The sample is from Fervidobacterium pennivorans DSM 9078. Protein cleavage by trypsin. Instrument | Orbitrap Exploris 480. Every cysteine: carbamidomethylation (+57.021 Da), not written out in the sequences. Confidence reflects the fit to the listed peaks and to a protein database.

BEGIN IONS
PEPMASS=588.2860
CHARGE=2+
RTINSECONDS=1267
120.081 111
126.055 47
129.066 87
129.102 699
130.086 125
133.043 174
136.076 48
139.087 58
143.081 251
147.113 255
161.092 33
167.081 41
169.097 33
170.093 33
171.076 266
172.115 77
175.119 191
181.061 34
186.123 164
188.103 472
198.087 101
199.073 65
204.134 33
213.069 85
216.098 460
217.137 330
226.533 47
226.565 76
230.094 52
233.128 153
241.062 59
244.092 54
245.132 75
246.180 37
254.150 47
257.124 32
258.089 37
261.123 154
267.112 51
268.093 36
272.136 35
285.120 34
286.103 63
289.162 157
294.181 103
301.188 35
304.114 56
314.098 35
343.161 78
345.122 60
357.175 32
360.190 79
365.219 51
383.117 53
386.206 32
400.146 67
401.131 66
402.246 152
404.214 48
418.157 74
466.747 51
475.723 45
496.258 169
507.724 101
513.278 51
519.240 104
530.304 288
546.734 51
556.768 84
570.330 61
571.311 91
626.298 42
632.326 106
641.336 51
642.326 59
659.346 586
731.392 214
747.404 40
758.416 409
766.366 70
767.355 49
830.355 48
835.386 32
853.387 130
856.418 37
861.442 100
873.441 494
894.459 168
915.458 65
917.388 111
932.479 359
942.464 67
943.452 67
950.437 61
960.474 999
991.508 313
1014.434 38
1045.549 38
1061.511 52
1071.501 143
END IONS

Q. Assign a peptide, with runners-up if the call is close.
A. NTSDVEQINR 99%

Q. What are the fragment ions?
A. 960.474 (y8), 659.346 (y5), 873.441 (y7), 188.103 (a2), 216.098 (b2), 758.416 (y6), 530.304 (y4), 175.119 (y1), 289.162 (y2), 402.246 (y3), 198.087 (b2-H2O), 418.157 (b4), 400.146 (b4-H2O), 943.452 (y8-NH3), 942.464 (y8-H2O), 401.131 (b4-NH3), 199.073 (b2-NH3), 286.103 (b3-NH3), 642.326 (y5-NH3), 304.114 (TSD internal), 641.336 (y5-H2O), 513.278 (y4-NH3), 856.418 (y7-NH3), 272.136 (y2-NH3), 285.120 (b3-H2O), 357.175 (VEQ internal)
Probably mixed in: CPSGM[Oxidation]CTAFK, 2+, precursor 587.74. Ions: 147.113 (y1), 258.089 (b2), 294.181 (y2), 345.122 (b3), 365.219 (y3), 626.298 (y5), 830.355 (y7), 917.388 (y8), 1014.434 (y9)